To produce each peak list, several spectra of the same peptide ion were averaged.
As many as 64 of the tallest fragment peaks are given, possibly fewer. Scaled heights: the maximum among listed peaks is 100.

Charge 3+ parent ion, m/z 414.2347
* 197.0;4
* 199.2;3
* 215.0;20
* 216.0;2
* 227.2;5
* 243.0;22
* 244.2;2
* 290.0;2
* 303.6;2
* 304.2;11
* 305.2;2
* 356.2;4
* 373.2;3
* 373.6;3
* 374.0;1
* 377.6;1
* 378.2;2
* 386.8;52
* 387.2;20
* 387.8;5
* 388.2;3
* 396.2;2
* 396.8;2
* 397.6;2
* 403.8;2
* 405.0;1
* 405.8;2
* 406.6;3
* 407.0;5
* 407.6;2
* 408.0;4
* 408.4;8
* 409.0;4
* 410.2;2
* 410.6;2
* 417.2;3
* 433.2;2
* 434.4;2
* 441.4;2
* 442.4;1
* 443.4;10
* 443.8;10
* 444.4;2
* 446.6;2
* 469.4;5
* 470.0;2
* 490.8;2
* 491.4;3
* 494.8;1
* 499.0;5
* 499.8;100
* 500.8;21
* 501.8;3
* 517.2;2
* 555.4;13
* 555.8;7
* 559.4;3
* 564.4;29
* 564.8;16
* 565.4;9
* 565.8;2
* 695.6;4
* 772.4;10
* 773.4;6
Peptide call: IEIIPNKEER - 75% / IELIPDQKER - 25%
Fragment assignments for the first candidate:
y2 304.2
y3 433.2
y6 772.4
y6++ 386.8
y7++ 443.4
y8++ 499.8
y9++ 564.4
b2 243.0
b3 356.2
y9-H2O++ 555.4
precursor-H2O+++ 408.4
y6 isotope 773.4

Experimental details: Sample organism: Danio rerio. Fragment ions were generated by CID. Low-resolution MS/MS; allow 0.5 m/z on fragment masses.